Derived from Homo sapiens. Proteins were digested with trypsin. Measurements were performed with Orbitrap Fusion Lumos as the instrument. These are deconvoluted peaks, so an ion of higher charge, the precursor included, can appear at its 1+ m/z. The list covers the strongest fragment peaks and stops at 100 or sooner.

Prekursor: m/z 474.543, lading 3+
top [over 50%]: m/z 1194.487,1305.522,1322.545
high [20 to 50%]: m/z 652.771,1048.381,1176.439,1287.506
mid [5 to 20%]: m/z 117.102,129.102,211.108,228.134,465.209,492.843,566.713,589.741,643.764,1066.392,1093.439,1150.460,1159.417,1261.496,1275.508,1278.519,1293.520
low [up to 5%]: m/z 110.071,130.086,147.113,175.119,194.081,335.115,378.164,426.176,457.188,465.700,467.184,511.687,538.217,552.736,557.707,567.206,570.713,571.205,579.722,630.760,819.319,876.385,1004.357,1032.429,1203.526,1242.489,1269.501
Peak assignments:
ion	m/z
y1 +K	147.11
y9	1093.44
y10 +T	1194.49
y11 +Q	1322.55
b2 +VQ	228.13
b11	1275.51
y1-H2O	129.10
y1-NH3	130.09
y9-H2O²⁺	538.22
y11-NH3	1305.52
y11-H2O²⁺	652.77
b2-NH3	211.11
imm H	110.07
Assignment: VQTSLC(cam)PAHQDK with a calcium ion in place of two protons (+37.947 Da) (unlocalised)
Probability correct: 25%
Other candidates: none of these (75%)
Observed mass: 1420.607 Da